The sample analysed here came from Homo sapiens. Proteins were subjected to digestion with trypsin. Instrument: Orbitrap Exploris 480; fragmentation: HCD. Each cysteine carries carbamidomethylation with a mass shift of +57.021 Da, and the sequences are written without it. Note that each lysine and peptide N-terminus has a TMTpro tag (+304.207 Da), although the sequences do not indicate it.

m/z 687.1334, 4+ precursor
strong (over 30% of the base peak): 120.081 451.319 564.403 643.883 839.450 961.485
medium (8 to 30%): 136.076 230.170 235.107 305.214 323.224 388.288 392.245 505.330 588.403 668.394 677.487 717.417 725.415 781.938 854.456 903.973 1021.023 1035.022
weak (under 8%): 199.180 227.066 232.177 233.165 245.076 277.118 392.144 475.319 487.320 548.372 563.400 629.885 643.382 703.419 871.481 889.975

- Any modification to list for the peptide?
  Yes. Modification list: deamidation on N11.

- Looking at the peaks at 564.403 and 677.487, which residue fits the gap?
  Observed 113.084, residue mass 113.084, matched to leucine or isoleucine (L/I).

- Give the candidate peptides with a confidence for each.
  SIYGEKFEDEN(deam)FILK (confidence 0.98)

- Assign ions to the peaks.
  120.081 imm F, 136.076 imm Y, 227.066 internal ED-H2O, 245.076 internal ED, 277.118 internal FE, 305.214 cleaved tag, 392.144 internal FED, 392.245 b1, 451.319 y1, 487.320 b2-H2O, 505.330 b2, 564.403 y2, 643.883 b6 2+, 668.394 b3, 677.487 y3, 717.417 b7 2+, 725.415 b4, 781.938 b8 2+, 839.450 b9 2+, 854.456 b5, 903.973 b10 2+, 961.485 b11 2+, 1035.022 b12 2+

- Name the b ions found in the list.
  b1, b2, b3, b4, b5, b6, b7, b8, b9, b10, b11 and b12.